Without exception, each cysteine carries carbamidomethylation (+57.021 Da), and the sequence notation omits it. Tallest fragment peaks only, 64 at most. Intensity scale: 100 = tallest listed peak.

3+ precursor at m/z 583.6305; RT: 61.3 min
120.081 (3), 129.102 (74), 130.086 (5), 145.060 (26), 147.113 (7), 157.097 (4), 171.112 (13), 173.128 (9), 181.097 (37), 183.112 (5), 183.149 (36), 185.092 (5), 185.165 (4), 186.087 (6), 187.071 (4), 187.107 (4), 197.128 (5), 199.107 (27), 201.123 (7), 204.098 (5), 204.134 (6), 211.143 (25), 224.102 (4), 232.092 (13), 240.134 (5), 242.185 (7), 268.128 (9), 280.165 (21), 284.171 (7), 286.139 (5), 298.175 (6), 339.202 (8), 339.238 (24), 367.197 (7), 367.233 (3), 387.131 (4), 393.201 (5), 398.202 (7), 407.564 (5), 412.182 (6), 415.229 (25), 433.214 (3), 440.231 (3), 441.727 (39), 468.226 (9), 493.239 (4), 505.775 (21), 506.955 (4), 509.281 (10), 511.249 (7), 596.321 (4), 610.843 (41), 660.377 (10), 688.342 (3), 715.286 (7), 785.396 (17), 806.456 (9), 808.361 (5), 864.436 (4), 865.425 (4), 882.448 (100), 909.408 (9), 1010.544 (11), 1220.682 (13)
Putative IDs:
1) PGATGESDLAEVLPQHK - about even
Ions assigned:
m/z 129.102: y1-18
m/z 130.086: y1-17
m/z 147.113: y1
m/z 284.171: y2
m/z 509.281: y4
m/z 715.286: b8

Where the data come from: This one is from Homo sapiens. The sample: strain: hTERT ipn02.3 2lambda Schwann cell line; material: cultured Schwann cells; genotype: NF2 knockout; clone: NF2 knockout clone 3; medium: DMEM with 10% fetal bovine serum; extract: multiplexed kinase inhibitor bead (MIB) enrichment. The proteins underwent trypsin digestion. How were the spectra acquired? On Q Exactive HF, using HCD.